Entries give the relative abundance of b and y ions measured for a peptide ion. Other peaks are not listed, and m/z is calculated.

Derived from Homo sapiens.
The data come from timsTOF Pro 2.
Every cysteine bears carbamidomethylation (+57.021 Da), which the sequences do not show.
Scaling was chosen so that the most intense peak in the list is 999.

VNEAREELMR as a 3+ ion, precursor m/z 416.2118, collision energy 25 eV
306.159 69 y2
419.243 225 y3
452.737 818 y7++
517.258 368 y8++
548.286 350 y4
574.280 999 y9++
677.329 131 y5

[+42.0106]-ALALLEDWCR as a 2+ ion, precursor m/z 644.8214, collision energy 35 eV
227.139 207 b2
298.176 715 b3
335.150 456 y2
411.260 758 b4
521.229 517 y3
524.344 439 b5
636.256 801 y4
765.298 999 y5
878.383 921 y6
991.467 706 y7
1062.504 448 y8
1175.588 422 y9

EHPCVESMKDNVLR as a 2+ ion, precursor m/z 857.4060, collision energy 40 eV
267.109 881 b2
364.162 872 b3
387.271 999 y3
501.314 215 y4
524.192 509 b4
616.341 411 y5
623.261 333 b5
744.436 235 y6
752.303 431 b6
839.335 108 b7
875.477 108 y7
962.509 460 y8
1091.551 235 y9
1098.471 98 b9
1190.620 362 y10
1213.498 108 b10
1350.650 460 y11
1447.703 304 y12

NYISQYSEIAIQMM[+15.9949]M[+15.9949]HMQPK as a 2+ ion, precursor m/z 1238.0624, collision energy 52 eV
391.198 914 b3
606.288 234 b5
769.352 744 b6
1065.435 446 y8
1098.510 553 b9
1193.493 446 y9
1306.578 213 y10
1377.615 999 y11
1619.741 510 y13

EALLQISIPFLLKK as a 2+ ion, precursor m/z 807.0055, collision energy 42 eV
201.087 221 b2
275.208 232 y2
314.171 880 b3
388.292 427 y3
427.255 381 b4
501.376 165 y4
555.314 659 b5
648.444 108 y5
668.398 216 b6
745.497 999 y6
755.430 221 b7
858.581 216 y7
945.613 896 y8
1058.697 417 y9
1112.635 108 b10
1186.756 536 y10
1299.840 232 y11

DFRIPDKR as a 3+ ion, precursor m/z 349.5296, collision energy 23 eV
263.103 916 b2
303.214 999 y2
418.241 782 y3
419.204 400 b3
515.294 633 y4
532.288 233 b4
629.341 699 b5

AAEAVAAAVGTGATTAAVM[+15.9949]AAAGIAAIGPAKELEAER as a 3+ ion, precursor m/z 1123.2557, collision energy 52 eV
343.161 833 b4
442.230 721 b5
513.267 814 b6
584.304 796 b7
655.341 537 b8
754.409 444 b9
912.479 592 b11
992.530 962 y20++
1099.574 185 y10
1164.615 759 y24++
1228.644 592 y26++
1279.168 796 y27++
1307.679 500 y28++
1392.732 999 y30++

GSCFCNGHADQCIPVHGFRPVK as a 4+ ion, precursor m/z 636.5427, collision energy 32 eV
343.234 101 y3
420.746 999 y7++
470.280 596 y8++
499.335 121 y4
518.806 434 y9++
646.404 616 y5
703.425 293 y6
719.393 252 y12++
776.906 141 y13++
812.425 474 y14++
840.484 434 y7
880.954 444 y15++
939.552 252 y8
949.380 101 b17++
966.487 565 y17++
1036.605 666 y9
1437.778 111 y12

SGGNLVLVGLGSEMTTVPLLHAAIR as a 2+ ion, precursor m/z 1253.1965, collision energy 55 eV
359.240 409 y3
429.209 477 b5
641.362 999 b7
680.420 726 y6
740.430 136 b8
890.557 114 y8
910.536 136 b10
967.557 125 b11
989.625 965 y9
1054.589 613 b12
1090.673 295 y10
1191.721 114 y11
1314.672 329 b14
1322.761 114 y12
1538.836 125 y14
1615.836 125 b17

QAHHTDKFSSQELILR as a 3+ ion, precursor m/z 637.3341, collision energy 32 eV
401.287 594 y3
514.371 376 y4
526.749 652 b9++
570.265 709 b10++
610.854 565 y10++
634.294 840 b11++
643.414 999 y5
668.367 565 y11++
771.472 478 y6
787.420 709 y13++
858.504 536 y7
945.536 782 y8
1092.605 362 y9

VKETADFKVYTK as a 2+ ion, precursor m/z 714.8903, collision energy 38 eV
248.160 567 y2
357.213 777 b3
411.224 814 y3
458.261 259 b4
510.292 136 y4
638.387 542 y5
644.325 296 b6
785.456 592 y6
791.393 765 b7
971.520 456 y8
1018.557 259 b9
1072.567 999 y9
1201.610 567 y10
1329.705 506 y11

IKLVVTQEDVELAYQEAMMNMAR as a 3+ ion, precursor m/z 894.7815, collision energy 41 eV
355.270 471 b3
377.197 999 y3
454.339 771 b4
491.239 785 y4
541.233 942 y9++
553.407 571 b5
563.329 328 b10++
622.280 314 y5
622.765 542 y10++
627.851 328 b11++
654.455 657 b6
684.393 642 b12++
753.320 557 y6
779.347 642 y13++
824.358 500 y7
911.556 185 b8
929.993 314 b16++
953.400 628 y8
1014.945 742 y17++
1026.583 542 b9
1081.459 856 y9
1096.552 856 b19++
1244.522 157 y10
1254.613 342 b22++
1254.694 685 b11
1315.559 485 y11
1367.778 157 b12
1428.643 157 y12
1438.815 171 b13

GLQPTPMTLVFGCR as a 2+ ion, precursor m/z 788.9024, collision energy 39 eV
299.171 575 b3
392.171 86 y3
396.224 316 b4
497.272 331 b5
539.240 410 y4
638.308 374 y5
751.392 187 y6
826.413 187 b8
852.440 446 y7
939.497 101 b9
983.480 194 y8
1080.533 999 y9
1181.581 165 y10
1278.633 582 y11

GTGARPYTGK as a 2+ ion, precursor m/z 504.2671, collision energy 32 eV
204.134 999 y2
305.182 526 y3
443.236 634 b5
565.298 741 y5
703.352 236 b7
792.436 236 y7
804.400 301 b8
849.458 258 y8
861.421 774 b9